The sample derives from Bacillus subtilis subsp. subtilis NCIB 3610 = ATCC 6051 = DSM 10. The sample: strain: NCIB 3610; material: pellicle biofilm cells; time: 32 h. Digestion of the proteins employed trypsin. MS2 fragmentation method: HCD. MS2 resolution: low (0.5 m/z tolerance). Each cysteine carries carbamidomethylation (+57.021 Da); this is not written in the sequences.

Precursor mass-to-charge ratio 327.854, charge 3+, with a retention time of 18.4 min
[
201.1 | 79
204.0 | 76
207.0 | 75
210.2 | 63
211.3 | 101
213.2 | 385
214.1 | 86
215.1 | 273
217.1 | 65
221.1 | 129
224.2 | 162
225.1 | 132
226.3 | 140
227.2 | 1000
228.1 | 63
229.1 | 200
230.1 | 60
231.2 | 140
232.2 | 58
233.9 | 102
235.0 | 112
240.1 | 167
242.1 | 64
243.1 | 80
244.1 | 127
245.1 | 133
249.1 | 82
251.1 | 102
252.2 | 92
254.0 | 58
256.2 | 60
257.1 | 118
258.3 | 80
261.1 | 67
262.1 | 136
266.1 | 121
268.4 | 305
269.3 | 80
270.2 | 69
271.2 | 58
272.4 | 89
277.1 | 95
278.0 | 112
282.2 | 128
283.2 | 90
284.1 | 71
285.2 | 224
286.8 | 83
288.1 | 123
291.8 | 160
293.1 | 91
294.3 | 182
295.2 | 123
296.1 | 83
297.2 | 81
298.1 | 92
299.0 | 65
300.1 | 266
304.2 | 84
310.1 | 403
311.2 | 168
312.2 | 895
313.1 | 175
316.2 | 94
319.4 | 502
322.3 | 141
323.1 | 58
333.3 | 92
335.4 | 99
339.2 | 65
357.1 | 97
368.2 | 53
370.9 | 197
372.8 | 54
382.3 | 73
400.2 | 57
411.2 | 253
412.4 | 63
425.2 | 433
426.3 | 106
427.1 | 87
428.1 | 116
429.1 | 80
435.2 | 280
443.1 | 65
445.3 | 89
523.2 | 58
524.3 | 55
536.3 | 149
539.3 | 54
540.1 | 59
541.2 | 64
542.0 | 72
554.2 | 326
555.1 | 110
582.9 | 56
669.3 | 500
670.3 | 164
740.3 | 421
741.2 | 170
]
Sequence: KLADEIHR
Confidence: 99%
Modifications: none
Formula: C42H72N14O13
Calculated mass: 980.5403 Da
Share of listed intensity explained: 25%
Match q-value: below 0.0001
From protein: DNA repair protein RecN (recN, P17894)
Stretches of unproven order: K1-L2, H7-R8
Peak annotations: y_3 2+ at 213.2, b_2 at 242.1, y_2 at 312.2, y_6 2+ at 370.9, y_3 at 425.2, y_3 iso1 at 426.3, b_5-H2O at 539.3, y_4 at 554.2, y_4 iso1 at 555.1, y_5 at 669.3, y_6 at 740.3, y_6 iso1 at 741.2